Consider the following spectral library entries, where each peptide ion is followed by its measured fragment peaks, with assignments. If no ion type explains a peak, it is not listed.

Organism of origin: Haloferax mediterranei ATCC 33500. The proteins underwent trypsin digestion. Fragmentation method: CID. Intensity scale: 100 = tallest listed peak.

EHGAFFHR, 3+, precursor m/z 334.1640
84.043 13 immonium E-H2O
102.056 12 a(1)
110.071 8 immonium H
120.080 70 immonium F
156.593 10 y(2)²⁺
175.117 12 y(1)
262.613 14 b(5)-H2O²⁺
291.150 49 y(7)³⁺
303.665 12 y(4)²⁺
306.122 15 b(3)-H2O
312.182 27 y(2)
328.156 44 precursor-H2O³⁺
328.490 100 precursor-NH3³⁺
367.176 8 a(4)
367.692 27 y(6)²⁺
377.158 8 b(4)-H2O
395.167 14 b(4)
413.191 10 int. HGAF
436.217 9 y(7)²⁺
459.238 24 y(3)
524.228 5 b(5)-H2O
542.234 10 b(5)
606.319 10 y(4)
Match confidence: 0.99

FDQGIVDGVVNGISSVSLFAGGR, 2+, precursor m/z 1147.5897
101.070 37 immonium Q
158.091 18 y(1)-NH3
175.116 17 y(1)
232.137 32 y(2)
270.180 27 int. GIV
289.164 59 y(3)
301.112 26 int. DQG
360.199 24 y(4)
430.176 18 b(4)-H2O
448.179 72 b(4)
507.264 100 y(5)
561.269 58 b(5)
620.349 20 y(6)
642.317 20 b(6)-H2O
660.326 44 b(6)
707.378 83 y(7)
806.460 21 y(8)
815.351 23 b(8)-NH3
832.387 17 b(8)
893.476 40 y(9)
913.443 19 b(9)-H2O
931.449 33 b(9)
980.519 83 y(10)
1030.523 31 b(10)
1139.097 27 precursor-NH3²⁺
1144.568 17 b(11)
1150.624 39 y(12)
1264.650 55 y(13)
1363.717 67 y(14)
1519.819 32 y(16)
Match confidence: 0.99